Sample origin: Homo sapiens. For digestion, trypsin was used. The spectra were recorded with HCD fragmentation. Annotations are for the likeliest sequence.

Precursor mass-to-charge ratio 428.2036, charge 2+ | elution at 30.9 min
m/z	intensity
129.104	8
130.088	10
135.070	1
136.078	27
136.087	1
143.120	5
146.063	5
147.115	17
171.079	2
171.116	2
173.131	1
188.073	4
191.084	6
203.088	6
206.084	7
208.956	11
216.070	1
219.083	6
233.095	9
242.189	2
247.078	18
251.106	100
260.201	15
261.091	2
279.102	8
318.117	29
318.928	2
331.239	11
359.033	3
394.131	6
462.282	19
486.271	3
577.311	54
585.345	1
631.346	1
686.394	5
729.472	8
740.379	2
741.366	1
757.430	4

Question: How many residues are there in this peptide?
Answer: The peptide is 7 residues long.

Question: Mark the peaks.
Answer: 147.115 -> y1 +K, 260.201 -> y2 +L, 331.239 -> y3 +A, 462.282 -> y4 +M, 577.311 -> y5 +D, 740.379 -> y6 +Y, 279.102 -> b2 +DY, 394.131 -> b3 +D, 129.104 -> y1-H2O, 130.088 -> y1-NH3, 242.189 -> y2-H2O, 261.091 -> b2-H2O, 251.106 -> a2, 203.088 -> internal MA, 219.083 -> internal DM-CO, 247.078 -> internal DM, 318.117 -> internal DMA, 136.078 -> imm Y

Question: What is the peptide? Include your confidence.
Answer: DYDMALK
Chance of being right: 0.99